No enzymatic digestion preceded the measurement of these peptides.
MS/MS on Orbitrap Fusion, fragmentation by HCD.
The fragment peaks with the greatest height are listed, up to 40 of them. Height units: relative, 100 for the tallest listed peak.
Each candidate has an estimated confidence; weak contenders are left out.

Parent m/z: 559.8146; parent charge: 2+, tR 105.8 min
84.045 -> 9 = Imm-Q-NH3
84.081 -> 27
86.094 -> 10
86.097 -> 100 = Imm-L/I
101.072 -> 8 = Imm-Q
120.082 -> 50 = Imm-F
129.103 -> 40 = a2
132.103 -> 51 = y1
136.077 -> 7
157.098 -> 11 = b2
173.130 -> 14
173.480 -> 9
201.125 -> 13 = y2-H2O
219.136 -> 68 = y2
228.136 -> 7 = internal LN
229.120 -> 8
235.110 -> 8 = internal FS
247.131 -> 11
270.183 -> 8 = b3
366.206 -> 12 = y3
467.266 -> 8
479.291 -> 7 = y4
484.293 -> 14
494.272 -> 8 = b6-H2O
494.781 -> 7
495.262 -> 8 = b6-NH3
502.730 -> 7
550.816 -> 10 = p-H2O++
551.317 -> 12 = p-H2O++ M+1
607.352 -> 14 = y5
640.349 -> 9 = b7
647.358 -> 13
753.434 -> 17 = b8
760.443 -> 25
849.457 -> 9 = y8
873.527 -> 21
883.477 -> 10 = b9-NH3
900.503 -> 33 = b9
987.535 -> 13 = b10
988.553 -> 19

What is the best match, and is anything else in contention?
GVLNGAQLFSL, secure

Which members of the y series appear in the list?
y1, y2, y3, y4, y5 and y8.

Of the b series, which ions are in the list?
b2, b3, b7, b8, b9 and b10.

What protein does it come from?
Epidermal growth factor receptor kinase substrate 8 (EPS8, Q12929), residues 748 to 758.